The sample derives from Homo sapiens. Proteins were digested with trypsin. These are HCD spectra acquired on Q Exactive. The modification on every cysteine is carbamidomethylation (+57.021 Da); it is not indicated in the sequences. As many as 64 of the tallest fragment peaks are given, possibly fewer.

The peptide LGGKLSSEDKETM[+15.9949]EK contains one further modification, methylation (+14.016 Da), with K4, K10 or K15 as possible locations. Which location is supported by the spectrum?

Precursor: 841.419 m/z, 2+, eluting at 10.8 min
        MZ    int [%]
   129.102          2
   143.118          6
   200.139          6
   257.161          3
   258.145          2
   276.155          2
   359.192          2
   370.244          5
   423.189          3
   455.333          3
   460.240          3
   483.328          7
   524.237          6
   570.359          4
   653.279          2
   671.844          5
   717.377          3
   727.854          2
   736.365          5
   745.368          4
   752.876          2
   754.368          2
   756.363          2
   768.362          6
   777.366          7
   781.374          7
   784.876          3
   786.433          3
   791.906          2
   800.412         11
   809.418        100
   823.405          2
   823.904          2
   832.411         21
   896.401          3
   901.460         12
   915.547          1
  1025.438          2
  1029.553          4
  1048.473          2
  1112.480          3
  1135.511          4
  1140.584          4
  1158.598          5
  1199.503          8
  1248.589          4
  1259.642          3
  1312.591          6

A modification at K4 accounts for y6 at 781.374, b9 at 901.460 and y10 at 1199.503, whereas one at K10 does not. On the basis of y6 at 781.374, b9 at 901.460 and y10 at 1199.503, the site that fits is K4, not K15. The site is K4, and the peptide is written LGGK[+14.0157]LSSEDKETM[+15.9949]EK.

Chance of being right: 0.90
Fragment annotation: 276.155 [y2 +EK] | 423.189 [y3 +M[+15.9949]] | 524.237 [y4 +T] | 653.279 [y5 +E] | 781.374 [y6 +K] | 896.401 [y7 +D] | 1025.438 [y8 +E] | 1112.480 [y9 +S] | 1199.503 [y10 +S] | 1312.591 [y11 +L] | 727.854 [y12 2+ +K[+14.0157]] | 756.363 [y13 2+ +G] | 784.876 [y14 2+ +G] | 370.244 [b4] | 483.328 [b5 +L] | 570.359 [b6 +S] | 786.433 [b8 +SE] | 901.460 [b9 +D] | 1029.553 [b10 +K] | 1158.598 [b11 +E] | 1259.642 [b12 +T] | 768.362 [b14 2+ +M[+15.9949]E] | 129.102 [y1-H2O] | 258.145 [y2-H2O] | 359.192 [y3-CH4SO] | 460.240 [y4-CH4SO] | 717.377 [y6-CH4SO] | 1048.473 [y9-CH4SO] | 1135.511 [y10-CH4SO] | 1248.589 [y11-CH4SO] | 752.876 [y14-CH4SO 2+] | 1140.584 [b11-H2O] | 143.118 [a2] | 200.139 [a3] | 455.333 [a5] | 809.418 [parent-CH4SO 2+] | 832.411 [parent-H2O 2+] | 257.161 [GGK[+14.0157] internal]